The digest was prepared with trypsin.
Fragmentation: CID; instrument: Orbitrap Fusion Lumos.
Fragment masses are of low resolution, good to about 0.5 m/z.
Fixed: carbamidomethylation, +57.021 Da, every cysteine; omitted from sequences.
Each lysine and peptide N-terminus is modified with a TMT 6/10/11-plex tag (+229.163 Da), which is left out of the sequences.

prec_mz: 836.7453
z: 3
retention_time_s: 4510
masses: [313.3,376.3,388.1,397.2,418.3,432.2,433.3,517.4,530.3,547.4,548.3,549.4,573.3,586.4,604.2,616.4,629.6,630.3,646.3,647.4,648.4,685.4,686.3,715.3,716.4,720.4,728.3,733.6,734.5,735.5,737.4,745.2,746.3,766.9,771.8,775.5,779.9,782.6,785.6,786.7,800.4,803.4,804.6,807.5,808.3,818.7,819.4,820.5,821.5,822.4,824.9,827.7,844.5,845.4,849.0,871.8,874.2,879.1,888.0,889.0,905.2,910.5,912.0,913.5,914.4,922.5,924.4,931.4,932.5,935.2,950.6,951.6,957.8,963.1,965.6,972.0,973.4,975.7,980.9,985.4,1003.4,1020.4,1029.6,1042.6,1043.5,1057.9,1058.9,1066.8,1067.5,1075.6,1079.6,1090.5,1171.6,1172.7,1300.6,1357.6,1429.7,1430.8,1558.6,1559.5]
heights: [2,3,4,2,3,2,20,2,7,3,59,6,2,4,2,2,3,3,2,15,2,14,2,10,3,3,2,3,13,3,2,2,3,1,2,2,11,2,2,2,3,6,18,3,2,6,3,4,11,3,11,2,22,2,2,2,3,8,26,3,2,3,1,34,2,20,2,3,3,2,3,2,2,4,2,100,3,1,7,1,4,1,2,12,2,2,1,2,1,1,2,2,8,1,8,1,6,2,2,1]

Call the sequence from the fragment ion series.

The precursor m/z of 836.7453 at charge 3+ translates to a neutral mass of 2507.214 Da.

Reading from the C-terminal end, the y series starts at water plus a proton (19.018):
y1 376.3: +357.3 = K(+229.16)
y2 433.3: +57.0 = G
y3 548.3: +115.0 = D
y4 647.4: +99.1 = V
y5 734.5: +87.1 = S
y6 821.5: +87.0 = S
y7 950.6: +129.1 = E
From the last y ion to the intact peptide (MH+): 1557.6 = an unassigned stretch

Starting from a proton (1.007), the b series reads from the N-terminus:
b2 418.3: +417.3 = a gap (could be G + M, or S + T, after taking off the terminal +229.16, in either order)
b4 586.4: +168.1 = a gap (could be A + P, in either order)
b5 685.4: +99.0 = V
b6 800.4: +115.0 = D
b7 913.5: +113.1 = L/I
b8 1042.6: +129.1 = E
b9 1171.6: +129.0 = E
b10 1300.6: +129.0 = E
b11 1429.7: +129.1 = E
b12 1558.6: +128.9 = E

These steps get as far as <gap 417.3><gap 168.1>VDLEEEEEESSVDGK, leaving the gaps open. Leu and Ile weigh the same, so both are written L.

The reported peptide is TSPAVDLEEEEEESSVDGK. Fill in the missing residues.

- [+229.1629]-TS: calculated 417.243, observed 417.3
- PA: calculated 168.090, observed 168.1
The whole peptide comes to 2507.217 Da, against 2507.214 measured.

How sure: firm
Explained peaks:
  972.0 b(16)-H2O++
  548.3 y(3)
  913.5 b(7)
  888.0 b(14)++
  844.5 b(13)++
  922.5 b(15)-H2O++
  433.3 y(2)
  647.4 y(4)
  685.4 b(5)
  734.5 y(5)
  1042.6 b(8)
  821.5 y(6)
  779.9 b(12)++
  715.3 b(11)++
  1171.6 b(9)
  1300.6 b(10)
  530.3 y(3)-H2O
  803.4 y(6)-H2O
  549.4 y(3) iso1
  1429.7 b(11)
  586.4 b(4)
  822.4 y(6) iso1
  932.5 y(7)-H2O
  735.5 y(5) iso1
  376.3 y(1)
  950.6 y(7)
  800.4 b(6)
  931.4 b(15)++
  418.3 b(2)
  1558.6 b(12)
  1430.8 b(11) iso1
  914.4 b(7) iso1
  951.6 y(7) iso1
  1043.5 b(8) iso1
  648.4 y(4) iso1
  686.3 b(5) iso1
  1172.7 b(9) iso1
  1559.5 b(12) iso1